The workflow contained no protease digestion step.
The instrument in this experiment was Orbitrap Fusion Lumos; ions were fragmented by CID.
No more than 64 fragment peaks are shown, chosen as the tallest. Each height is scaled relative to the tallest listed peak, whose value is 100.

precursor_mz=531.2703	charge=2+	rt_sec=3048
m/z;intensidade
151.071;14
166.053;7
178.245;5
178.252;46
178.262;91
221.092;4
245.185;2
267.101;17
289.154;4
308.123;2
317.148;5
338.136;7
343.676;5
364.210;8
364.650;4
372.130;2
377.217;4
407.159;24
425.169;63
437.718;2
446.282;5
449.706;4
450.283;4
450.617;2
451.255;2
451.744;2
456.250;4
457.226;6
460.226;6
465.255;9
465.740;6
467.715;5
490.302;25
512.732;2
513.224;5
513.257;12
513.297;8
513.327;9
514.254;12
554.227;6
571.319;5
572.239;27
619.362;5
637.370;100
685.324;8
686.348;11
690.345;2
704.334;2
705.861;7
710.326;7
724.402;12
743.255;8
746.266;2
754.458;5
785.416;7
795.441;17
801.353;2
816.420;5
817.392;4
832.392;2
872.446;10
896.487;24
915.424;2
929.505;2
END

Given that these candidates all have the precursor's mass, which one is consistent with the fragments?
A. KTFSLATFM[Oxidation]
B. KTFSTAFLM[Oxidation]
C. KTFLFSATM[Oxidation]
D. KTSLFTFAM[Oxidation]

Answer: C
Series b and y, matched ions: 5 for A, 5 for B, 13 for C and 3 for D.

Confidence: 99%
Explained peaks: 166.053 = y1 | 267.101 = y2 | 338.136 = y3 | 377.217 = b3 | 407.159 = y4-18 | 425.169 = y4 | 490.302 = b4 | 554.227 = y5-18 | 572.239 = y5 | 619.362 = b5-18 | 637.370 = b5 | 685.324 = y6 | 724.402 = b6 | 795.441 = b7 | 832.392 = y7 | 896.487 = b8 | 915.424 = y8-18